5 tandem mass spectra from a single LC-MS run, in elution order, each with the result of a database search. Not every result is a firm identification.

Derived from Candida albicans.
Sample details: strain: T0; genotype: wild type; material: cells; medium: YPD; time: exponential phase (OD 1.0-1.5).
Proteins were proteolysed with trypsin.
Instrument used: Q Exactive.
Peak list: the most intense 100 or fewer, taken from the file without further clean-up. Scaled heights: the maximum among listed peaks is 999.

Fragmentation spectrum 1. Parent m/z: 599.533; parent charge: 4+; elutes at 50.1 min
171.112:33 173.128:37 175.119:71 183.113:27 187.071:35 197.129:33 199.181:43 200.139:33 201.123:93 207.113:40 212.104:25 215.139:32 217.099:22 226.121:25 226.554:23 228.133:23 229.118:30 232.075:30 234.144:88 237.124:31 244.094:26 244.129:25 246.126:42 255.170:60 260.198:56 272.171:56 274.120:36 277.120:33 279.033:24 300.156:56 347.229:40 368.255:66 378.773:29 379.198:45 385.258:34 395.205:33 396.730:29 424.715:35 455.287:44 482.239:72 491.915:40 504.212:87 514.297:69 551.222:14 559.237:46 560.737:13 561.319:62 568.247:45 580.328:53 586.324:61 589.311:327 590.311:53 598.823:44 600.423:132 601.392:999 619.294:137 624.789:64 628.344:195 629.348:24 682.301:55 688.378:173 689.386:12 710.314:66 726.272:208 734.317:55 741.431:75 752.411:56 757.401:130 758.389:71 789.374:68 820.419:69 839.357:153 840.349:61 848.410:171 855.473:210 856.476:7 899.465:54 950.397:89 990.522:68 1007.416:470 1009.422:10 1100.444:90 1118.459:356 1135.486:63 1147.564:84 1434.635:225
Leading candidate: not identified

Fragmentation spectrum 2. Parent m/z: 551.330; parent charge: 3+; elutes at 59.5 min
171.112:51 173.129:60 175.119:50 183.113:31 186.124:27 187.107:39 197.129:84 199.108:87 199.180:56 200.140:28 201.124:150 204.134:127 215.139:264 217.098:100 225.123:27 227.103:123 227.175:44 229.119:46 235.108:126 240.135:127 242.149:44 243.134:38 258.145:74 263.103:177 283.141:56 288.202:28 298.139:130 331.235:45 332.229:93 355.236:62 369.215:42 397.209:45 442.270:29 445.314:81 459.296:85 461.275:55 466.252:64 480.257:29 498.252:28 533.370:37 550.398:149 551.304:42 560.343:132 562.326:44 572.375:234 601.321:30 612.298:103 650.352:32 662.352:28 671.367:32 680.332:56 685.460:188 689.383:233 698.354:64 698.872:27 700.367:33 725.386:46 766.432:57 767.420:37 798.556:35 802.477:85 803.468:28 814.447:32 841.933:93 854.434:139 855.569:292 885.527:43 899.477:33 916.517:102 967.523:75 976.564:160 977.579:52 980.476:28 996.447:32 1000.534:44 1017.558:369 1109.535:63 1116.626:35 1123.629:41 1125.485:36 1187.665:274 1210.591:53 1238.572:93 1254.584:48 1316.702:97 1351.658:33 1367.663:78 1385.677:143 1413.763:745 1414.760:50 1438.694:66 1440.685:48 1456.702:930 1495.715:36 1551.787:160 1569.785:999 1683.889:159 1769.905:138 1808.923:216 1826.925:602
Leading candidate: KAPGQS(+27.99)TVGLLIQLAK
Confidence in the match: 15%
Competing matches: KAPGQST(+27.99)VGLLIQLAK (10%); K(+27.99)APGQSTVGLLIQLAK (5%); (+27.99)-KAPGQSTVGLLIQLAK (5%)
Interpreted peaks, taking the likeliest candidate:
mz,ion
183.113,b2-NH3
200.140,b2
201.124,y2-NH3
331.235,y3
442.270,y4-NH3
459.296,y4
572.375,y5
680.332,b7-H2O
685.460,y6
698.354,b7
798.556,y7
854.434,b9
855.569,y8
967.523,b10

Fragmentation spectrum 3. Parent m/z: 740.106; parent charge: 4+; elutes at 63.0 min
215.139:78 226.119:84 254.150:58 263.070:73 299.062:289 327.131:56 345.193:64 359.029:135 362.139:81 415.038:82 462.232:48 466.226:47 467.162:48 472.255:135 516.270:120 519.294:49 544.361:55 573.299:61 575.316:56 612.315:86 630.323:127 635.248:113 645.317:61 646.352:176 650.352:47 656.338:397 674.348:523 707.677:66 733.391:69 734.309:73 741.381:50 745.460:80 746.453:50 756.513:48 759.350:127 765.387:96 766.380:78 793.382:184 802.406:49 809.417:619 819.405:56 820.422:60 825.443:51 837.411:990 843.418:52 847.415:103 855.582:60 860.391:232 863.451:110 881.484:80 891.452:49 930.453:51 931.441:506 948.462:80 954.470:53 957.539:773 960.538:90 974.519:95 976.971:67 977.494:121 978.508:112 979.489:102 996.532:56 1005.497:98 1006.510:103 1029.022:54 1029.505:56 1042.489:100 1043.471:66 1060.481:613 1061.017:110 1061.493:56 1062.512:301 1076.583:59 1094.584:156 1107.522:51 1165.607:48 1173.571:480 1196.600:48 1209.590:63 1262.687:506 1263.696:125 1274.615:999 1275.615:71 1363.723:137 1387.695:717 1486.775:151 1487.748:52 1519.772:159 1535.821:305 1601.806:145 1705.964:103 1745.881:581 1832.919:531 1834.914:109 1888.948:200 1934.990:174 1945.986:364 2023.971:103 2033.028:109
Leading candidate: VRTDTTYPAGFM(+15.99)DVITLEATNEH(+57.02)FR
Confidence in the match: 70%
Interpreted peaks:
mz,ion
215.139,int. IT
226.119,int. PAG
263.070,int. M(+15.99)D
362.139,int. M(+15.99)DV
466.226,y7(2+)
467.162,int. GFM(+15.99)D
472.255,b4
516.270,y3
573.299,b5
635.248,int. PAGFM(+15.99)D
645.317,y4
646.352,a6
656.338,b6-H2O
674.348,b6
707.677,y18(3+)
759.350,y5
809.417,a7
819.405,b7-H2O
837.411,b7
860.391,y6
931.441,y7
948.462,y15(2+)
976.971,y16(2+)
1005.497,b9
1042.489,y8-H2O
1043.471,y8-NH3
1060.481,y8
1061.017,y18(2+)
1061.493,y8+i
1062.512,b10
1173.571,y9
1209.590,b11
1274.615,y10
1275.615,y10+i
1387.695,y11
1486.775,y12
1601.806,y13
2023.971,y17

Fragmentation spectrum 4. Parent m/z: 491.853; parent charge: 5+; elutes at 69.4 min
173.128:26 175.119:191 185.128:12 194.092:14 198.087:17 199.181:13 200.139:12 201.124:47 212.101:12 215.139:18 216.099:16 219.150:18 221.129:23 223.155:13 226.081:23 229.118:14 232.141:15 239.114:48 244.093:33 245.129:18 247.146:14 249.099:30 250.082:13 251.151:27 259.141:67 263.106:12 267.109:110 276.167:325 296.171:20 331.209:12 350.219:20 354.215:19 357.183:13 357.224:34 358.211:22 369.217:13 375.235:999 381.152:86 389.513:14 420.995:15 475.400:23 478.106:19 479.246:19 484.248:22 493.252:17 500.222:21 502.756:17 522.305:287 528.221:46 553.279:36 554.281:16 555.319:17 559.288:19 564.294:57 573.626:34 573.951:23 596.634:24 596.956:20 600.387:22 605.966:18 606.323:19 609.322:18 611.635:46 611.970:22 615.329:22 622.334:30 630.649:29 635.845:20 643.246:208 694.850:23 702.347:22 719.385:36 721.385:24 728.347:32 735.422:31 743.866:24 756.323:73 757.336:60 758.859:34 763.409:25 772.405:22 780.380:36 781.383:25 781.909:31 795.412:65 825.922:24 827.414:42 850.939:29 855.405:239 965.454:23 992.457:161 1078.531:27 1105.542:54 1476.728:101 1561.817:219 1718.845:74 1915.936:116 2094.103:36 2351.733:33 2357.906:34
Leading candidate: HEGGFDLVHIKD(+57.02)ALENTFVTR
Confidence in the match: 50%
Competing matches: HEGGFDLVHIK(+57.02)DALENTFVTR (25%)
Interpreted peaks, taking the likeliest candidate:
mz,ion
173.128,int. VT-CO
175.119,y1
185.128,int. AL
198.087,int. NT-H2O
201.124,int. VT
216.099,int. NT
219.150,int. FV-CO
223.155,int. HI-CO
229.118,int. DL
239.114,a2
244.093,int. D(+57.02)A
247.146,int. FV
249.099,b2-H2O
251.151,int. HI
259.141,y2-NH3
267.109,b2
276.167,y2
350.219,int. LVH
357.224,y3-H2O
358.211,y3-NH3
375.235,y3
381.152,b4
500.222,a5
522.305,y4
528.221,b5
553.279,b10(2+)
573.626,b15(3+)
606.323,y5-NH3
611.635,b16(3+)
611.970,b16(3+)+i
643.246,b6
719.385,y6-H2O
756.323,b7
795.412,b14(2+)
855.405,b8
992.457,b9
1105.542,b10
1476.728,b13
1718.845,b15
1915.936,b17-H2O

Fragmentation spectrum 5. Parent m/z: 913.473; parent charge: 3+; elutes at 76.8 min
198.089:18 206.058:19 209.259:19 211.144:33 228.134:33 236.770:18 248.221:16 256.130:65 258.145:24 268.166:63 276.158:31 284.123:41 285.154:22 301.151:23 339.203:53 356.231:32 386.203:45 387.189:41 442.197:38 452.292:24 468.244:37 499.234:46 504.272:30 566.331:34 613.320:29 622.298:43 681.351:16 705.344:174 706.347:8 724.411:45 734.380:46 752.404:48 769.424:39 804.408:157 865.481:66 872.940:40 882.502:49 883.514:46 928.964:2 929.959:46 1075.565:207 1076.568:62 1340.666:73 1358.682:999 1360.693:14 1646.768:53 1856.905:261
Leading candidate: ASLNVGNILPLGAC(+57.02)PE(+57.02)GTIVSNVEEK
Confidence in the match: 40%
Interpreted peaks:
mz,ion
211.144,int. LP
228.134,int. LN
256.130,int. PE(+57.02)-CO
258.145,y2-H2O
268.166,int. PLG
276.158,y2
284.123,int. PE(+57.02)
285.154,int. GNI
301.151,y5-NH3(2+)
339.203,int. PLGA
386.203,b4
387.189,y3-H2O
442.197,int. PE(+57.02)GT
468.244,b5-NH3
499.234,int. PLGAC(+57.02)
504.272,y4
705.344,y6
706.347,y6+i
752.404,b8-NH3
769.424,b8
804.408,y7
865.481,b9-NH3
882.502,b9
928.964,y17(2+)
1075.565,y10
1076.568,y10+i
1340.666,y12-H2O
1358.682,y12
1646.768,y15
1856.905,y17